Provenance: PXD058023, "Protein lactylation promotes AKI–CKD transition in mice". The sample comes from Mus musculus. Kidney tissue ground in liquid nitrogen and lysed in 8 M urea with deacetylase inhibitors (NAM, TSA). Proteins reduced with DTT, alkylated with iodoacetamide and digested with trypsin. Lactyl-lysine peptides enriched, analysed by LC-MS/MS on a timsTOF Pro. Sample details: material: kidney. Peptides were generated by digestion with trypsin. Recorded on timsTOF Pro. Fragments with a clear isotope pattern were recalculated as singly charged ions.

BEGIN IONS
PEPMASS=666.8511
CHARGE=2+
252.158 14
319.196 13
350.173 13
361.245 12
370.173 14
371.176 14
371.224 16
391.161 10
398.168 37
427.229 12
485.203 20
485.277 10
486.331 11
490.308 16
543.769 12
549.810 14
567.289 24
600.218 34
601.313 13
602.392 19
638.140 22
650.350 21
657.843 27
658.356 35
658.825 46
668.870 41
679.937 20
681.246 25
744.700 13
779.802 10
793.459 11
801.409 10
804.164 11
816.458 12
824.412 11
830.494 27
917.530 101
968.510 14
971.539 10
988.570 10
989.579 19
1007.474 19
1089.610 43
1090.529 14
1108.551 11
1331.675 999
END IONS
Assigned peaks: 361.25 y2, 602.39 y4, 830.49 y6, 917.53 y7, 988.57 y8, 1089.61 y9, 971.54 y8-NH3, 398.17 b4-H2O, 485.20 b5-H2O, 600.22 b6-H2O, 657.84 p-H2O++
Possible peptides:
- ENTASDILQK(hib)K, probability 75%
- ENTASDILQKK(hib), probability 15%
The site of the modification is ambiguous.
Source protein: DnaJ homolog subfamily C member 11 (Dnajc11, Q5U458)
Location: 425-435
Taxon: Mus musculus
Measured neutral mass: 1331.688 Da